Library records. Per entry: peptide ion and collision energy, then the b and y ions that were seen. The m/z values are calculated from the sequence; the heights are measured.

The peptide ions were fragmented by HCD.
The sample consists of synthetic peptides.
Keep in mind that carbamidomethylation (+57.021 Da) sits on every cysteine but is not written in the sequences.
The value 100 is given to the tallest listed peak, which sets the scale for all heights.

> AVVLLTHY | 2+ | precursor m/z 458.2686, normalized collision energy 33
171.113 73 b2
182.081 3 y1
270.181 21 b3
319.140 100 y2
383.265 3 b4
420.188 50 y3
533.272 47 y4
646.356 51 y5
745.424 48 y6

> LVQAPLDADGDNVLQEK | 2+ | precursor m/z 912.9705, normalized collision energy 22
147.113 3 y1
213.160 8 b2
276.155 7 y2
341.218 56 b3
404.214 10 y3
412.255 60 b4
509.308 3 b5
517.298 11 y4
616.366 1 y5
622.392 5 b6
707.346 45 y13²⁺
730.409 4 y6
737.419 5 b7
742.865 25 y14²⁺
806.894 52 y15²⁺
808.456 5 b8
856.429 3 y16²⁺
902.458 11 y8
923.483 4 b9
1017.485 11 y9
1088.522 11 y10
1203.549 10 y11
1308.643 4 b13
1316.633 4 y12
1413.686 100 y13
1421.727 3 b14
1484.723 23 y14
1549.786 1 b15
1612.781 3 y15

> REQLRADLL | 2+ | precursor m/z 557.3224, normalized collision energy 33
132.102 4 y1
245.186 3 y2
286.151 3 b2
342.201 7 b5²⁺
377.720 2 b6²⁺
414.210 4 b3
435.233 100 b7²⁺
491.775 6 b8²⁺
527.294 5 b4
587.351 1 y5
700.435 2 y6
828.494 4 y7
957.536 5 y8

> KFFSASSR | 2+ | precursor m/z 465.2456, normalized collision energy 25
175.119 2 y1
276.171 14 b2
349.183 3 y3
420.220 7 y4
423.239 5 b3
507.252 29 y5
510.271 1 b4
654.321 97 y6
801.389 100 y7

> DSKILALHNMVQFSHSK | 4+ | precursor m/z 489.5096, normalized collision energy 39
147.113 78 y1
166.084 3 b3²⁺
186.106 5 y3²⁺
203.066 6 b2
234.145 28 y2
331.161 8 b3
371.204 31 y3
408.225 3 b11³⁺
439.758 56 b8²⁺
444.245 22 b4
458.236 38 y4
496.780 100 b9²⁺
557.329 13 b5
562.300 16 b10²⁺
605.304 33 y5
628.366 17 b6
733.363 10 y6
741.451 18 b7
832.431 8 y7
878.509 7 b8
992.552 4 b9

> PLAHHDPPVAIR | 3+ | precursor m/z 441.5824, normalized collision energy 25
175.119 3 y1
211.144 7 b2
278.184 11 y5²⁺
278.653 6 b5²⁺
282.181 2 b3
326.711 92 y6²⁺
336.167 100 b6²⁺
359.240 8 y3
384.224 1 y7²⁺
384.693 12 b7²⁺
419.240 10 b4
433.219 4 b8²⁺
452.754 13 y8²⁺
458.309 8 y4
482.754 2 b9²⁺
518.272 2 b10²⁺
521.283 7 y9²⁺
555.361 32 y5
556.299 3 b5
556.802 25 y10²⁺
613.344 25 y11²⁺
652.414 91 y6
671.326 35 b6
767.441 7 y7
904.500 4 y8

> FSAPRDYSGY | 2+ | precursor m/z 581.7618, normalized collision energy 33
182.081 77 y1
235.108 30 b2
239.103 47 y2
326.135 5 y3
429.193 6 y7²⁺
464.712 2 y8²⁺
559.299 2 b5
674.326 13 b6
760.326 7 y6
837.389 10 b7
857.379 100 y7
924.421 21 b8
928.416 65 y8
981.442 29 b9
1015.448 64 y9